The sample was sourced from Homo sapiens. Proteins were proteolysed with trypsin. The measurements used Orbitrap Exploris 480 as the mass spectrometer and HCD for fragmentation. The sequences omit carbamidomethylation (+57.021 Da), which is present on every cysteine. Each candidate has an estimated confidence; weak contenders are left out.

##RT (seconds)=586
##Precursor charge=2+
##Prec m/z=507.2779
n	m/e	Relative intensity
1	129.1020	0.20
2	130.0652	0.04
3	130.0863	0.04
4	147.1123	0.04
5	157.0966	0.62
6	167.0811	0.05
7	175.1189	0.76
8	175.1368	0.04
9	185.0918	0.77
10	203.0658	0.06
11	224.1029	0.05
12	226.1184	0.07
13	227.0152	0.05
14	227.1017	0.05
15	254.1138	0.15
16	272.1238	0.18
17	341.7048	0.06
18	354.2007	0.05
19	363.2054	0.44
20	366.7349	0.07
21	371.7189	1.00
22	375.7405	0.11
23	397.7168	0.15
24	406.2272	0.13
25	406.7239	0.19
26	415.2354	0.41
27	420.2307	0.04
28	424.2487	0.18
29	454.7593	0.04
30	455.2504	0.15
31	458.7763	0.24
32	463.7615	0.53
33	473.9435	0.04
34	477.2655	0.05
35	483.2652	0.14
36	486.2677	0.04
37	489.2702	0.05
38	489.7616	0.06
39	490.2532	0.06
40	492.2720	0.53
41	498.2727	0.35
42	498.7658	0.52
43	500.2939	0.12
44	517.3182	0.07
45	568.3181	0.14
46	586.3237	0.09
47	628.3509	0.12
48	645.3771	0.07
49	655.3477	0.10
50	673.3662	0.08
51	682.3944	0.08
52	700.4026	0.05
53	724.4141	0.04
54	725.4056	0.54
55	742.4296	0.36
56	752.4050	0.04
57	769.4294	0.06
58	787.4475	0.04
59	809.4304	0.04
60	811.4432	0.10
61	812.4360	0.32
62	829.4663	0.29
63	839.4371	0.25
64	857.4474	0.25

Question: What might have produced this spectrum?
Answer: SPSPQSVRR - 99%

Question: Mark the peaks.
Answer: 157.0966 -> a2; 167.0811 -> b2-H2O; 175.1189 -> y1; 185.0918 -> b2; 226.1184 -> int. PQ; 254.1138 -> b3-H2O; 272.1238 -> b3; 363.2054 -> y6-NH3^2; 371.7189 -> y6^2; 406.2272 -> y7-H2O^2; 406.7239 -> y7-NH3^2; 415.2354 -> y7^2; 454.7593 -> y8-H2O^2; 455.2504 -> y8-NH3^2; 463.7615 -> y8^2; 498.2727 -> precursor-H2O^2; 498.7658 -> precursor-NH3^2; 500.2939 -> y4-NH3; 517.3182 -> y4; 568.3181 -> int. PQSVR; 628.3509 -> y5-NH3; 645.3771 -> y5; 724.4141 -> y6-H2O; 725.4056 -> y6-NH3; 742.4296 -> y6; 811.4432 -> a8; 812.4360 -> y7-NH3; 829.4663 -> y7; 839.4371 -> b8